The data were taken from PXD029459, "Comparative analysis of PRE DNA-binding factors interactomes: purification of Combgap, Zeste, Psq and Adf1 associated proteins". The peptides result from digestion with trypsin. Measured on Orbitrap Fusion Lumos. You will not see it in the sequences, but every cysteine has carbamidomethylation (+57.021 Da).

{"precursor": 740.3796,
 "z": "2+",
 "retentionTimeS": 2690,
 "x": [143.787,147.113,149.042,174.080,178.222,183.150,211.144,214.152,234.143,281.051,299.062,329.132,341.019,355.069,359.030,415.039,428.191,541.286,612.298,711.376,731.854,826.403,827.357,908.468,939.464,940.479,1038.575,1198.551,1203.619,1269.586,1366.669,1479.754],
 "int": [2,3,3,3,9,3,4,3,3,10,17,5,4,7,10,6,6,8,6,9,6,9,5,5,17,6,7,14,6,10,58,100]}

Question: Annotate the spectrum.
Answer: 147.11 [y1], 183.15 [a2], 211.14 [b2], 234.14 [y2], 541.29 [b5], 612.30 [y6], 711.38 [y7], 731.85 [precursor-NH3 2+], 826.40 [y8], 939.46 [y9], 1366.67 [y13], 1479.75 [precursor]

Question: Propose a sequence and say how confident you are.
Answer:
#1 LPACVIDVGTGYSK: very strong

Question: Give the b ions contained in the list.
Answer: b2 and b5.